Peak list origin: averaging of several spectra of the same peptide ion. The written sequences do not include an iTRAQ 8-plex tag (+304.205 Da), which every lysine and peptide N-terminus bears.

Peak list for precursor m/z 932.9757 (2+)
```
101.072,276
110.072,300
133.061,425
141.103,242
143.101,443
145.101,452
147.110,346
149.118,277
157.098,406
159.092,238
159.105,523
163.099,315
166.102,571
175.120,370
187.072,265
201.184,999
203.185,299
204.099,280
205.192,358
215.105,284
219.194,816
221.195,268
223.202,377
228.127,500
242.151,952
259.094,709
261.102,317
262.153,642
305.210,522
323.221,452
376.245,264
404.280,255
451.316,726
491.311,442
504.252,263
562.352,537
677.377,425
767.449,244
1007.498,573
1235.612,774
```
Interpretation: SVAN[Deamidated]SQDIDLVVDAN (99%)
PTMs: deamidation on N4
Molecular formula: C71[13C]7H129N20[15N]O31
Intensity explained: 25%
Taxon: Escherichia coli
Residues whose order the peaks leave open: S1-V2, S5-D7, I8-D9, L10-D13
Peak labels:
```
101.072,276 "imm. Q"
110.072,300 "unknown"
133.061,425 "y1"
141.103,242 "unknown"
143.101,443 "unknown"
145.101,452 "unknown"
147.110,346 "unknown"
149.118,277 "unknown"
157.098,406 "unknown"
159.092,238 "unknown"
159.105,523 "unknown"
163.099,315 "unknown"
166.102,571 "unknown"
175.120,370 "unknown"
187.072,265 "y2-NH3"
201.184,999 "unknown"
203.185,299 "unknown"
204.099,280 "y2"
205.192,358 "unknown"
215.105,284 "unknown"
219.194,816 "unknown"
221.195,268 "unknown"
223.202,377 "unknown"
228.127,500 "unknown"
242.151,952 "unknown"
259.094,709 "unknown"
261.102,317 "unknown"
262.153,642 "unknown"
305.210,522 "intact tag"
323.221,452 "unknown"
376.245,264 "unknown"
404.280,255 "unknown"
451.316,726 "unknown"
491.311,442 "b2"
504.252,263 "unknown"
562.352,537 "b3"
677.377,425 "b4"
767.449,244 "unknown"
1007.498,573 "b7"
1235.612,774 "b9"
```

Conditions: Sample: Escherichia coli. The fragmentation method was HCD.